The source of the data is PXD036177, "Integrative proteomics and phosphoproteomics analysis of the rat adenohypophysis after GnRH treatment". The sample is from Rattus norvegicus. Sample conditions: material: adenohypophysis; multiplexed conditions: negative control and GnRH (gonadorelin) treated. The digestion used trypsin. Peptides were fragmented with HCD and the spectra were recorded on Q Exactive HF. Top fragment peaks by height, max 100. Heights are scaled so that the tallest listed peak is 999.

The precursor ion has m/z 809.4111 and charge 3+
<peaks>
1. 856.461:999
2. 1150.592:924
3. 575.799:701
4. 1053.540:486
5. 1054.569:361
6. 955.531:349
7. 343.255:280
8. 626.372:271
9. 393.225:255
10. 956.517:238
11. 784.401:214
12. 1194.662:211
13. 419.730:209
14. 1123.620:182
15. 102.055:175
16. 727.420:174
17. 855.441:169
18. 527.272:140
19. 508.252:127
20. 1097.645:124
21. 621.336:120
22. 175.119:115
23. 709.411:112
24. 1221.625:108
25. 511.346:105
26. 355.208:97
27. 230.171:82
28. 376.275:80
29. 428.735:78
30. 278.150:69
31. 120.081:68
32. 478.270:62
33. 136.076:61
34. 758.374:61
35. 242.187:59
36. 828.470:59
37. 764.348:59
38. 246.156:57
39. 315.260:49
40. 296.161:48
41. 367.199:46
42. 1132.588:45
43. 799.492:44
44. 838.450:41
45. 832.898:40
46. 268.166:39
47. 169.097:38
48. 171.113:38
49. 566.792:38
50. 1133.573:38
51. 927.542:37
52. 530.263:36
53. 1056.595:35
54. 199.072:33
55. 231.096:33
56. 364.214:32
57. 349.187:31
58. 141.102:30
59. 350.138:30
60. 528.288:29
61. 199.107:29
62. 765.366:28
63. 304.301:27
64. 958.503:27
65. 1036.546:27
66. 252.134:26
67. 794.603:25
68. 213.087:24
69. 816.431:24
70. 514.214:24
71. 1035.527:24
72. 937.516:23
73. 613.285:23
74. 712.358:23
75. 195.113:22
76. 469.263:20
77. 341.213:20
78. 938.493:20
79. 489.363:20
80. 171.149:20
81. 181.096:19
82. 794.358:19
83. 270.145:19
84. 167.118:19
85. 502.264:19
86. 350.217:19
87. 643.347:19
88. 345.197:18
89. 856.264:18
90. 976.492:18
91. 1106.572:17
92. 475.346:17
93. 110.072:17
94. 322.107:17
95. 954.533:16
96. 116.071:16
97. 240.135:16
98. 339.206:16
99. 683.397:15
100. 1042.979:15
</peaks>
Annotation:
Imm-E 102.055
Imm-F 120.081
Imm-Y 136.076
int. PA-CO 141.102
int. PP-CO 167.118
int. PA 169.097
int. PT-CO 171.113
y1 175.119
int. PT-H2O 181.096
int. PP 195.113
int. PT 199.107
int. TE-H2O 213.087
tag ion 230.171
int. TE 231.096
y2 246.156
int. PTA-H2O 252.134
int. PTA 270.145
int. PPT-H2O 278.150
int. PPT 296.161
a1 315.260
int. VC(+47.98)A 322.107
b1 343.255
int. VVC(+47.98) 350.138
int. APPT 367.199
y3 393.225
y4 508.252
b3 511.346
int. PADTE 514.214
y9++ 527.272
int. PPTAY 530.263
y10-H2O++ 566.792
y10++ 575.799
int. PADTEV 613.285
y5 621.336
b4 626.372
int. PPTAYI 643.347
b5-H2O 709.411
b5 727.420
y6 784.401
a6 828.470
b6-H2O 838.450
y7 855.441
b6 856.461
a7 927.542
b7-H2O 937.516
b7 955.531
y9-H2O 1035.527
y9 1053.540
y10-H2O 1132.588
y10-NH3 1133.573
y10 1150.592
y11 1221.625
Leading candidate: (+229.16)-LPADTEVVC(+47.98)APPTAYIDFAR
Est. probability: 0.90
Modifications: a TMT 6/10/11-plex tag on the N-terminus and trioxidation on C9 | Elemental formula: C105[13C]4H169N24[15N]O35S | Calculated monoisotopic mass: 2425.2038 Da | Order taken from the database: P2-A3, V8-C9, P12-T13